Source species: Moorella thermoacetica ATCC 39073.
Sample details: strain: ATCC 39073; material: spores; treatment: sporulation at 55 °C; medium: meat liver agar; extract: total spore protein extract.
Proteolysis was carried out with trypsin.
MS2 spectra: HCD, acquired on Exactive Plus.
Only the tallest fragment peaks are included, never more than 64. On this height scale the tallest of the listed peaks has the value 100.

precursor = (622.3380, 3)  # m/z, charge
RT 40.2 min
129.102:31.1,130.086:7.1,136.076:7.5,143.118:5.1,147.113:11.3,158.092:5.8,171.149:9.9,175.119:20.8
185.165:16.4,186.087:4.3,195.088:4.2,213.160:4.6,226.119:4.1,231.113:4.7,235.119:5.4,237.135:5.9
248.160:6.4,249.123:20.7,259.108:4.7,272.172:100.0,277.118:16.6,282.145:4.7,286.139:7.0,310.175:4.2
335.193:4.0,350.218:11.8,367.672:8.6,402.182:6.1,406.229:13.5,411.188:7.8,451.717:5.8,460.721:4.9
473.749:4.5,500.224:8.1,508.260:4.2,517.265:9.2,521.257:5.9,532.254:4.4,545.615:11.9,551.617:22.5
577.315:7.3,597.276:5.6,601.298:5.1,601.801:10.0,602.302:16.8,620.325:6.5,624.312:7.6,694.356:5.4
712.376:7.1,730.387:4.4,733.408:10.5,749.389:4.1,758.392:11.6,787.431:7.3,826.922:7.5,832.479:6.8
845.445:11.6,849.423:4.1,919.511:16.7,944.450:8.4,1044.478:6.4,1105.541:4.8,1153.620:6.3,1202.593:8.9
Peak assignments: 147.113: y1 | 248.160: y2 | 335.193: y3 | 406.229: y4 | 521.257: y5 | 620.325: y6 | 733.408: y7 | 832.479: y8 | 919.511: y9 | 1153.620: y11 | 577.315: y11++ | 758.392: y15++ | 826.922: y16++ | 551.617: y16+++ | 213.160: b2 | 350.218: b3 | 712.376: b7 | 473.749: b9++ | 517.265: b10++ | 730.387: b14++ | 129.102: y1-H2O | 130.086: y1-NH3 | 749.389: y15-H2O++ | 508.260: b10-H2O++ | 185.165: a2 | 286.139: int(VDA)
Leading candidate: IVHGGTFPHSVLVDASTK [99%]
Modifications: none
Monoisotopic mass: 1863.9843 Da
Precursor mass error: +4.2 ppm
Cleavages seen: 12 of 17
Protein match: Acetate kinase (ackA, Q2RJY3)
Measured neutral mass: 1863.992 Da